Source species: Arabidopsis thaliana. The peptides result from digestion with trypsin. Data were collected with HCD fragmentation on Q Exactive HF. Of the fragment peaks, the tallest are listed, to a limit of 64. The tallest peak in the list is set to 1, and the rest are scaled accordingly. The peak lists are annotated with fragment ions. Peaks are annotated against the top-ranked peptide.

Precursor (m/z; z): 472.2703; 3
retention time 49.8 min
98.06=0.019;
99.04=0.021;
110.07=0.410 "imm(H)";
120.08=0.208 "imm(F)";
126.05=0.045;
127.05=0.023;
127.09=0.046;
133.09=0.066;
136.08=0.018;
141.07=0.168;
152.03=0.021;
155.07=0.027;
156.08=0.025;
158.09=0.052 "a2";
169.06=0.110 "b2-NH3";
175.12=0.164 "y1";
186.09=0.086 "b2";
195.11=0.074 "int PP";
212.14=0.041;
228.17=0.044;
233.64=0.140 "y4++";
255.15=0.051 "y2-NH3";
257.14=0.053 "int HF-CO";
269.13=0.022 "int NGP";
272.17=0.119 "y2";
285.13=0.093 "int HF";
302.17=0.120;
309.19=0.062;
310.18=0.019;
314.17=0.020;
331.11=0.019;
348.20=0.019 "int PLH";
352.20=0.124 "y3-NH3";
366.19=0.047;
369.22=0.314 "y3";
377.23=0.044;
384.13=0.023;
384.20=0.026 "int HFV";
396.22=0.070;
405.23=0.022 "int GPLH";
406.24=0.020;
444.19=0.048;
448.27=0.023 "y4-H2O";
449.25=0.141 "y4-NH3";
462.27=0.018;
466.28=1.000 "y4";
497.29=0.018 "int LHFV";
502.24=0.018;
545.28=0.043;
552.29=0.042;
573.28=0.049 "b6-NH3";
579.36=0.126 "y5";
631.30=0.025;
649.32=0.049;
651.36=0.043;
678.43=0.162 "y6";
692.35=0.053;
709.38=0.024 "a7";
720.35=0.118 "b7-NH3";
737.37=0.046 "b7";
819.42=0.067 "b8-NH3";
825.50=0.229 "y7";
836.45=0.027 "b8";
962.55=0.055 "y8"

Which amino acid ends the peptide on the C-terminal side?
Arginine, i.e. R.

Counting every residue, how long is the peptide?
The peptide is 13 residues long.

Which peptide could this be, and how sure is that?
ANGPLHFVIPPPR
Confidence: 99%
Competing matches: -